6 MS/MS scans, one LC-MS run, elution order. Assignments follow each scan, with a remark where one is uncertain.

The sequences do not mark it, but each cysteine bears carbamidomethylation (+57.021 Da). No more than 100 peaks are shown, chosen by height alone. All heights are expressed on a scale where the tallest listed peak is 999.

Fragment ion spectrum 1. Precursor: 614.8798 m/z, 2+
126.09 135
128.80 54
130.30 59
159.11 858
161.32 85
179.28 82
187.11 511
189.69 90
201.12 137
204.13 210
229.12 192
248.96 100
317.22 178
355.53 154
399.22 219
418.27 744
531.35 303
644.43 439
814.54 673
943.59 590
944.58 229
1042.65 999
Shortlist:
1. SVVEK[Acetyl]LITLGK: probable
Mass error: +1.0 ppm
Cleavages seen: 8 of 10
Protein: Large ribosomal subunit protein bL17 (rplQ, Q99S46)
Order taken from the database: S1-V2, G10-K11
Labelled peaks: {"126.09": "imm(K(ac)-NH3)", "159.11": "a2", "187.11": "b2", "201.12": "int VE-CO", "204.13": "y2", "229.12": "int VE", "317.22": "y3", "418.27": "y4", "531.35": "y5", "644.43": "y6", "814.54": "y7", "943.59": "y8", "1042.65": "y9"}

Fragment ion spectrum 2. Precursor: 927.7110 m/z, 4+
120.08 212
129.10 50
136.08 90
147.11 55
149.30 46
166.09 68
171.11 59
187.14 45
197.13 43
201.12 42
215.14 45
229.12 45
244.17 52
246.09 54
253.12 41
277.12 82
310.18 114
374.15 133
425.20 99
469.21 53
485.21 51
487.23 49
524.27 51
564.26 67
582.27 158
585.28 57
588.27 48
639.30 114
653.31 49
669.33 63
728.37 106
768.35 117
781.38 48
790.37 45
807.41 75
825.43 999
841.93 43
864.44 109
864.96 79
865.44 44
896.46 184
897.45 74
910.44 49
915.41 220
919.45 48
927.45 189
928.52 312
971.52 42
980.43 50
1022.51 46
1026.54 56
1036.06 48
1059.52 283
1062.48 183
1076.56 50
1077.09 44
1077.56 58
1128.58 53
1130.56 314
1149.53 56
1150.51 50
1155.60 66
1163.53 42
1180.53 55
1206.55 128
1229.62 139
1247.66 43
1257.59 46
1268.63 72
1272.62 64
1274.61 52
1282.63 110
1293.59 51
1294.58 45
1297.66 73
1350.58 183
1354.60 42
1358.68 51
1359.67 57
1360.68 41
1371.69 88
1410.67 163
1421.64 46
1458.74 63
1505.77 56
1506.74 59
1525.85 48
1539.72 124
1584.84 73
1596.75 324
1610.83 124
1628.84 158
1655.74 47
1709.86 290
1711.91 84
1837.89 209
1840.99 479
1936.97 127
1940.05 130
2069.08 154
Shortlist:
1. VGLSPSGVHALVESGHTVLVETNAGSGSFFEDVDYK picked at isotope +3: probable
Cleavages seen: 16 of 35
Protein: Alanine dehydrogenase 2 (ald2, Q931P7)
Order taken from the database: V1-T17, V18-L19, T22-N23, G25-S26
Labelled peaks: {"120.08": "imm(F)", "129.10": "a2", "136.08": "imm(Y)", "147.11": "y1", "310.18": "y2", "425.20": "y3", "524.27": "y4", "639.30": "y5", "768.35": "y6", "915.41": "y7", "1062.48": "y8", "1076.56": "b22-H2O 2+", "1149.53": "y9", "1206.55": "y10", "1350.58": "y12", "1421.64": "y13", "1610.83": "b17-H2O", "1628.84": "b17", "1840.99": "b19", "1940.05": "b20", "2069.08": "b21"}

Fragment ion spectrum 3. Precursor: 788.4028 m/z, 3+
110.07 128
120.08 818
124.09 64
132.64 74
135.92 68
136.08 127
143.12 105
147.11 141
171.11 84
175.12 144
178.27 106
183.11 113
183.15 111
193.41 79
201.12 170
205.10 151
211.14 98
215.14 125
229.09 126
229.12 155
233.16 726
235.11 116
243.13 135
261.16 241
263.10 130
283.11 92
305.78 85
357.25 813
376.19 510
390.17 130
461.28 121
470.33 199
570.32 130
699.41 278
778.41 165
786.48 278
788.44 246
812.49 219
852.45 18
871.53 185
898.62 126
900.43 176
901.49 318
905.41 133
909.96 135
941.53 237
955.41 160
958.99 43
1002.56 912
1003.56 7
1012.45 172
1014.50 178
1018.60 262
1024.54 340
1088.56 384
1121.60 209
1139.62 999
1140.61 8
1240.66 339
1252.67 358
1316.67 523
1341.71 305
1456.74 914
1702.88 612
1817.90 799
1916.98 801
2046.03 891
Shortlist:
1. FGIEVDFVDTTHTDSIVQAIR: confident
Mass error: +2.6 ppm
Cleavages seen: 14 of 20
Order taken from the database: F1-G2, S15-I20
Labelled peaks: {"110.07": "imm(H)", "120.08": "imm(F)", "143.12": "int GI-CO", "171.11": "int GI", "175.12": "y1", "183.11": "int SI-H2O", "201.12": "int SI", "205.10": "b2", "215.14": "int IE-CO", "229.12": "int EV", "243.13": "int IE", "263.10": "int DF", "570.32": "y10 2+", "778.41": "y14 2+", "786.48": "y7", "900.43": "y16-H2O 2+", "901.49": "y8", "958.99": "y17 2+", "1002.56": "y9", "1003.56": "y9 M+1", "1014.50": "y18-H2O 2+", "1121.60": "y10-H2O", "1139.62": "y10", "1140.61": "y10 M+1", "1240.66": "y11", "1341.71": "y12", "1456.74": "y13", "1702.88": "y15", "1817.90": "y16", "1916.98": "y17", "2046.03": "y18"}

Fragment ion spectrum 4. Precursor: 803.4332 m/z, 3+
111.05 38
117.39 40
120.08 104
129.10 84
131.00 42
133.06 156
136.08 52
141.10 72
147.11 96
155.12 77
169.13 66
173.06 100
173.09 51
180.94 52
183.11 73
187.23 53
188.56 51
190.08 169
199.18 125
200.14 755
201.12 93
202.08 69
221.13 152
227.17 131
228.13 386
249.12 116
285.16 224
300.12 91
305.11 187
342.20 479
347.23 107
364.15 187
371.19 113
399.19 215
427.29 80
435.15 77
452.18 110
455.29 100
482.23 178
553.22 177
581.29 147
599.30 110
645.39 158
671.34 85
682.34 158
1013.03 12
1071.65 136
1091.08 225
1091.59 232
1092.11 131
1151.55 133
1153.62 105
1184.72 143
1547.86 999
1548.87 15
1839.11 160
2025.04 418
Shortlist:
1. NIGVSNFEPEHLEALLAQVSIK: probable
Mass error: +1.3 ppm
Cleavages seen: 9 of 21
Order taken from the database: N1-I2, S5-E8, P9-H11, E13-L16, A17-V19, S20-I21
Labelled peaks: {"120.08": "imm(F)", "129.10": "y1-H2O", "147.11": "y1", "183.11": "int SI-H2O", "199.18": "int LL-CO", "200.14": "a2", "201.12": "int SI", "202.08": "int SN", "227.17": "int LL", "228.13": "b2", "285.16": "b3", "347.23": "y3", "645.39": "y6", "1013.03": "y18 2+", "1071.65": "y10", "1091.08": "y20 2+", "1091.59": "y20 2+ M+1", "1184.72": "y11", "1547.86": "y14", "1548.87": "y14 M+1", "2025.04": "y18"}

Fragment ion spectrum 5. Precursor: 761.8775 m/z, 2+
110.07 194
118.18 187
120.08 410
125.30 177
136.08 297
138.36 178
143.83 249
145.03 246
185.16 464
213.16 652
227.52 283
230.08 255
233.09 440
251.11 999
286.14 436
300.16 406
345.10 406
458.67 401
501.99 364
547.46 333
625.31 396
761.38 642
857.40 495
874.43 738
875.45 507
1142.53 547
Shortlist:
1. VLNDDFGLVEGLMT: possible
Labelled peaks: {"120.08": "imm(F)", "185.16": "a2", "213.16": "b2", "230.08": "int ND", "233.09": "y2-H2O", "251.11": "y2", "286.14": "int VEG", "300.16": "int EGL", "345.10": "int NDD", "857.40": "b8-NH3", "874.43": "b8", "1142.53": "b11-NH3"}

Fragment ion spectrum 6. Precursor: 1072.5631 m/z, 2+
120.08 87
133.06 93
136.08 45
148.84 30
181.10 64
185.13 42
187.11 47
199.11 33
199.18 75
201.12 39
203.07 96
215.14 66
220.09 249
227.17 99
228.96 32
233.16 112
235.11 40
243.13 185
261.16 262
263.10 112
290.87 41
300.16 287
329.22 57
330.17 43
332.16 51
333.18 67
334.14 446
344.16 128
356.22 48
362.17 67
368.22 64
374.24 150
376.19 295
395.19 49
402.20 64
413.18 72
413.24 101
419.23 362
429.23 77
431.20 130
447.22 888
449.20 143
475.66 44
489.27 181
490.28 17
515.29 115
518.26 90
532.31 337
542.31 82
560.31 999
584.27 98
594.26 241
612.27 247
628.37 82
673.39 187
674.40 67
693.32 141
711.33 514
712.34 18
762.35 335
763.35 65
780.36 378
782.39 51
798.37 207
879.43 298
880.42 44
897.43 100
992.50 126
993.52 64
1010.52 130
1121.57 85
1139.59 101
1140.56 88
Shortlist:
1. IADFLIPTYSYVSVIELSN: confident
Mass error: +1.3 ppm
Cleavages seen: 8 of 18
Protein: Coproheme decarboxylase (chdC, Q99W24)
Order taken from the database: I1-A2, P7-E16
Labelled peaks: {"120.08": "imm(F)", "133.06": "y1", "136.08": "imm(Y)", "185.13": "b2", "203.07": "y2-NH3", "220.09": "y2", "300.16": "b3", "330.17": "int ELS", "333.18": "y3", "334.14": "int ADF", "344.16": "int PTY-H2O", "356.22": "int IEL", "362.17": "int PTY", "374.24": "int FLI", "376.19": "int DFL", "419.23": "a4", "429.23": "int SVIE", "447.22": "b4", "449.20": "int PTYS", "489.27": "int DFLI", "490.28": "int DFLI M+1", "532.31": "a5", "560.31": "b5", "612.27": "int PTYSY", "673.39": "b6", "711.33": "int PTYSYV", "712.34": "int PTYSYV M+1"}

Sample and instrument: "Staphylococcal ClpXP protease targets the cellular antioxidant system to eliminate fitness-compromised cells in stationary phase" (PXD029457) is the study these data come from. Material from Staphylococcus aureus was analysed. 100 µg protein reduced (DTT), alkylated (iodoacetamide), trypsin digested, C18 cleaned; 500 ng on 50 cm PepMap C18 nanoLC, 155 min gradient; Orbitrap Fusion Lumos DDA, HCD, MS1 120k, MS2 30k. The proteins were cleaved with trypsin. Which instrument? Orbitrap Fusion Lumos.